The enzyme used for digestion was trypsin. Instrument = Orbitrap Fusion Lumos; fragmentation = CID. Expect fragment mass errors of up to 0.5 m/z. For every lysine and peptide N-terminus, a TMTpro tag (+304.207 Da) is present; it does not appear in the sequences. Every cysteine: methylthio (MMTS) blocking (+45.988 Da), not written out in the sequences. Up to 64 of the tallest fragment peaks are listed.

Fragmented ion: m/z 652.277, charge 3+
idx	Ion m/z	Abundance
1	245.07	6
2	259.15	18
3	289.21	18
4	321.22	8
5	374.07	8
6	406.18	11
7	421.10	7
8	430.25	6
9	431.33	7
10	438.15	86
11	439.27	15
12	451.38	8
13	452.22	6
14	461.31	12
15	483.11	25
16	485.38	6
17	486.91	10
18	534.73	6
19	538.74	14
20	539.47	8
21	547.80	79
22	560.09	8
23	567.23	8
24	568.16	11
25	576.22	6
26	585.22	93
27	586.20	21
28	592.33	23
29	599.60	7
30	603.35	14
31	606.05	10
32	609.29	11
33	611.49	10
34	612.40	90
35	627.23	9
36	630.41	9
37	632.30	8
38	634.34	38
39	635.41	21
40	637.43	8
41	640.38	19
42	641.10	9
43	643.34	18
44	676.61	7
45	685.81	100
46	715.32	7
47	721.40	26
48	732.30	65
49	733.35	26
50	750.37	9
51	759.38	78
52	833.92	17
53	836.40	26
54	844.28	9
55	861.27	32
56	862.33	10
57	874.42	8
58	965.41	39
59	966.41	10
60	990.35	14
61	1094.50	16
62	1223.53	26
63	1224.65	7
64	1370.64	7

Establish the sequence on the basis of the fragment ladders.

The precursor appears at m/z 652.277 with charge 3+; its neutral mass is 1953.809 Da.

y series (read from the C-terminus; start 19.018, water plus a proton):
y2 289.21: +270.19 = a gap that could be N + R
y3 438.15: +148.94 = C(+45.99)
y4 585.22: +147.07 = F
y5 732.30: +147.08 = F
y6 861.27: +128.97 = E
y7 990.35: +129.08 = E
Spacing between the final y ion and MH+: 964.47 = an unresolved gap

Here is the b series, read from the N-terminus and starting from a proton (1.007):
b1 406.18: +405.17 = T with the terminal +304.21
b(n) 592.33: +186.15 = a gap that could be W, or A + D, or E + G, or S + V
b(n) 721.40: +129.07 = E
b(n) 836.40: +115.00 = D
b(n) 965.41: +129.01 = E
b(n) 1094.50: +129.09 = E
b(n) 1223.53: +129.03 = E
b(n) 1370.64: +147.11 = F

Partial sequence: T<gap 186.15>EDEEEFFC<gap 270.19>.

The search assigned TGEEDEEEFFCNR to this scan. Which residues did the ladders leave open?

186.15 = GE (calculated 186.064)
270.19 = NR (calculated 270.144)
Whole peptide: calculated 1953.805 Da, measured 1953.809.

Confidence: 0.99
Matched peaks: 685.81 is b9(2+), 585.22 is y4, 612.40 is b8(2+), 438.15 is y3, 547.80 is b7(2+), 759.38 is b10(2+), 732.30 is y5, 965.41 is b6, 861.27 is y6, 1223.53 is b8, 733.35 is y5 iso1, 721.40 is b4, 836.40 is b5, 483.11 is b6(2+), 592.33 is b3, 586.20 is y4 iso1, 289.21 is y2, 833.92 is b11(2+), 1094.50 is b7, 439.27 is y3 iso1, 990.35 is y7, 603.35 is b8-18(2+), 538.74 is b7-18(2+), 568.16 is y4-17, 406.18 is b1, 862.33 is y6 iso1, 486.91 is y7-18(2+), 966.41 is b6 iso1, 750.37 is b10-18(2+), 844.28 is y6-17, 567.23 is y4-18, 560.09 is y8(2+), 421.10 is y3-17, 715.32 is y5-17, 431.33 is y6(2+), 1224.65 is b8 iso1, 1370.64 is b9